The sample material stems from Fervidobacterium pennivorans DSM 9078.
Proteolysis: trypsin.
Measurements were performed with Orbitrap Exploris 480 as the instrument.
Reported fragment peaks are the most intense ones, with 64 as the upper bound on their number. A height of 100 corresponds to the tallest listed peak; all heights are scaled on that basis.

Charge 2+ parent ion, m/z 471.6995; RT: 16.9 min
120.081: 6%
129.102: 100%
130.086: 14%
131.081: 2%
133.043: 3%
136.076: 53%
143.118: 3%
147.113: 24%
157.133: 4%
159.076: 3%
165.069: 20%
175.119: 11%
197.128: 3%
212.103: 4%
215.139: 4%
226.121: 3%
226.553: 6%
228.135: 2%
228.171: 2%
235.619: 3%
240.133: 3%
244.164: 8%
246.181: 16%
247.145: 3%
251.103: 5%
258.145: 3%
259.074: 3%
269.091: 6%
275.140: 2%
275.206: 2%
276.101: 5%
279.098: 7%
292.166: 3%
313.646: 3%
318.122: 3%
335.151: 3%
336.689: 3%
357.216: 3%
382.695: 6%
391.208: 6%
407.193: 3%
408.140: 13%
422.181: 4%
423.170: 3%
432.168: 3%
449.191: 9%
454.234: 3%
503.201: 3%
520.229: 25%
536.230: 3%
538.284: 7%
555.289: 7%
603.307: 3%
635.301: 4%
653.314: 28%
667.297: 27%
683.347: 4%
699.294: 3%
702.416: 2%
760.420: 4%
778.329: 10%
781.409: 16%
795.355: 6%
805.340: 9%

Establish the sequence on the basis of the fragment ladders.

Precursor record: m/z 471.6995 | charge 2+ | neutral mass 941.384 Da.

y ladder (C-terminus first), start = water + proton (19.018):
y1 175.119: +156.101 = R
y2 335.151: +160.032 = C(+57.02)
y3 449.191: +114.040 = N
y4 520.229: +71.038 = A
y5 667.297: +147.068 = F
y6 795.355: +128.058 = Q
Delta mass, final y ion to intact peptide (MH+): 147.04 = M(+15.99)

Series: b; read from: N-terminus; start: a proton (1.007):
b2 276.101: +275.094 = tentatively M(+15.99) + Q, order unknown
b3 423.170: +147.069 = F

Spectrum assigned to M[Oxidation]QFANC[Carbamidomethyl]R (calc. 941.385 Da).

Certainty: confident
Fragment assignments: {"120.081": "immonium F", "133.043": "immonium C(cam)", "175.119": "y1", "212.103": "b2-CH4SO", "259.074": "b2-NH3", "276.101": "b2", "318.122": "y2-NH3", "335.151": "y2", "423.170": "b3", "432.168": "y3-NH3", "449.191": "y3", "503.201": "y4-NH3", "520.229": "y4", "667.297": "y5", "778.329": "y6-NH3", "795.355": "y6"}